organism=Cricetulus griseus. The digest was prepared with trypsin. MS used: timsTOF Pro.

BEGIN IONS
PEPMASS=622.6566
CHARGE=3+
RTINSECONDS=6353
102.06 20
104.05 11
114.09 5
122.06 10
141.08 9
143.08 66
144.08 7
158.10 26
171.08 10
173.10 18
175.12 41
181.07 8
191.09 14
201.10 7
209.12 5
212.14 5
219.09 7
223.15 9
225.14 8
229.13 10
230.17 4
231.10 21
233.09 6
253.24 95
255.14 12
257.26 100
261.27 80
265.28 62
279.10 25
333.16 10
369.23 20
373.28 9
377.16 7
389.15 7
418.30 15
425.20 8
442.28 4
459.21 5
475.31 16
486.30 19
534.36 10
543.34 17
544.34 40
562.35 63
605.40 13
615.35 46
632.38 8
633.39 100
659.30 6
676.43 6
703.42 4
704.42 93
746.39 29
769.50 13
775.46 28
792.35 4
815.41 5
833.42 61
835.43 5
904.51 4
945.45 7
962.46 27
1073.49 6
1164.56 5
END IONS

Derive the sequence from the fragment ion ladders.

From precursor m/z 622.6566 and charge 3+, the neutral mass comes to 1864.948 Da.

y ladder from the C-terminus, baseline water + proton = 19.018:
y? 486.30: +467.28 = residues left unassigned
y? 615.35: +129.05 = E
y? 746.39: +131.04 = M
y? 833.42: +87.03 = S
y? 962.46: +129.04 = E
From the last y ion up to MH+: 903.50 = residues left unassigned

b series, N-terminal residue first, counted from a proton (1.007):
b1 418.30: +417.29 = L/I with the terminal +304.21
b2 475.31: +57.01 = G
b3 562.35: +87.04 = S
b4 633.39: +71.04 = A
b5 704.42: +71.03 = A
b6 775.46: +71.04 = A
b7 904.51: +129.05 = E

Reading, N- to C-terminus: (+304.21)-LGSAAAEESME[467.28] (unresolved stretches are given as masses). Any L could be I.

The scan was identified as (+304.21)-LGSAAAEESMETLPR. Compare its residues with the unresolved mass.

- TLPR: calculated 467.286, observed 467.28
The peptide's calculated mass is 1864.953 Da.

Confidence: 0.99
Marked peaks: Imm-E 102.06, Imm-M 104.05, int AA 143.08, int ET 231.10, y_2-NH3 255.14, b_1 418.30, b_2 475.31, y_4 486.30, a_3 534.36, b_3-H2O 544.34, b_3 562.35, a_4 605.40, y_5 615.35, b_4 633.39, a_5 676.43, b_5 704.42, y_6 746.39, b_6 775.46, y_7-H2O 815.41, y_7 833.42, b_7 904.51, y_8 962.46, y_9-H2O 1073.49